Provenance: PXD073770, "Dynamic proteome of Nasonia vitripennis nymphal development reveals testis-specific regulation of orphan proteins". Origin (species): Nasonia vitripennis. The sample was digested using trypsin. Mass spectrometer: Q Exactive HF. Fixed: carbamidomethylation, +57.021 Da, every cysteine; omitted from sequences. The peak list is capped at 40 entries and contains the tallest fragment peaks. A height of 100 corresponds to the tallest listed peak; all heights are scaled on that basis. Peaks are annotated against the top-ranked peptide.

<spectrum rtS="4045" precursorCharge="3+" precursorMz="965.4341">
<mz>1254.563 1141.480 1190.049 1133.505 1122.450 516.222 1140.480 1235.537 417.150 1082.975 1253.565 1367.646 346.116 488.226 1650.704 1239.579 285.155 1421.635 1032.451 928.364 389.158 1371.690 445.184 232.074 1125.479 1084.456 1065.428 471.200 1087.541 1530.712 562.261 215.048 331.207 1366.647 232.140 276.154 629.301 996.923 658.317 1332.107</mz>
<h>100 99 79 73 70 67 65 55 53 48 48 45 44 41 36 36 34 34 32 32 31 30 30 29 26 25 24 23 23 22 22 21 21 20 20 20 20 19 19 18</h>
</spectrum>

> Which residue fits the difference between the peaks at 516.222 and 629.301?
The separation is 113.079, consistent with leucine or isoleucine (L/I) at residue mass 113.084.

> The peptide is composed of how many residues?
It has 27 residues.

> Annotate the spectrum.
232.074 -> b2; 276.154 -> y2; 346.116 -> b4; 389.158 -> a5; 417.150 -> b5; 488.226 -> a6; 516.222 -> b6; 629.301 -> b7; 928.364 -> y7; 996.923 -> y17++; 1032.451 -> y18++; 1065.428 -> y8; 1082.975 -> y19++; 1122.450 -> y9; 1133.505 -> y20++; 1190.049 -> y21++; 1235.537 -> y10; 1239.579 -> y22++; 1332.107 -> y25++; 1421.635 -> y12; 1650.704 -> y14

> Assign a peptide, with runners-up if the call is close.
ACGGAVITTANDINDSVLGHCESFEEK
How sure: high
Likely interfering peptide: ANVNYILGEESEYDVGR/2 at m/z 964.46, with 232.140 -> y2; 285.155 -> b3; 331.207 -> y3; 562.261 -> b5; 1140.480 -> y10; 1253.565 -> y11; 1366.647 -> y12